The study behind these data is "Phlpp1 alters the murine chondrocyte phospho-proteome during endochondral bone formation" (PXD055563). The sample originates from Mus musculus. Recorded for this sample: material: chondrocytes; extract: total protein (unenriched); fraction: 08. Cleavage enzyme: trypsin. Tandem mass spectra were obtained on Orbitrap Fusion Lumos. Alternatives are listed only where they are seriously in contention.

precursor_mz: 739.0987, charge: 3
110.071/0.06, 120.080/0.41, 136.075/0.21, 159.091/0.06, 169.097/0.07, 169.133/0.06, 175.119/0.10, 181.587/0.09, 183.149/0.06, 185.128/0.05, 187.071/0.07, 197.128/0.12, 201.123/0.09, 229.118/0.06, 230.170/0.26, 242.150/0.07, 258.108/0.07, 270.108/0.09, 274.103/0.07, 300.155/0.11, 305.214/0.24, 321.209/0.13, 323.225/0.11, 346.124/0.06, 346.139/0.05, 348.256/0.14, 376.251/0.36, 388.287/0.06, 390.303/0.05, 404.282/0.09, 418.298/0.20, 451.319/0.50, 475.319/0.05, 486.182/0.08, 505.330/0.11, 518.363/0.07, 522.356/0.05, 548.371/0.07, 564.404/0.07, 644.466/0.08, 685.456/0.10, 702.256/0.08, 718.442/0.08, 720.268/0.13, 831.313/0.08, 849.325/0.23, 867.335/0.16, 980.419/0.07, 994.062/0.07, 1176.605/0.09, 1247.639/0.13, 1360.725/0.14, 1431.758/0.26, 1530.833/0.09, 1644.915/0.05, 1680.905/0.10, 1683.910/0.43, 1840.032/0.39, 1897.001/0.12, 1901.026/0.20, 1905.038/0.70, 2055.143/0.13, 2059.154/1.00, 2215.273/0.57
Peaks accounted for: y1 +K[TMTpro] (451.32), y7 (1176.61), y8 +A (1247.64), y9 +L (1360.73), y10 +A (1431.76), y11 +V (1530.83), y14 +PVL (1840.03), b1 +[TMTpro]-A (376.25), b4 +PVL (685.46), a1 (348.26), parent (2215.27), cleaved tag (305.21)
Top candidate: [TMTpro]-APVLVALALIEC[Carbamidomethyl]GMK[TMTpro] and a sodium ion in place of a proton (+21.982 Da), position not fixed by the fragments
P(correct): 0.90
Protein's organism: Mus musculus
Neutral mass: 2214.274 Da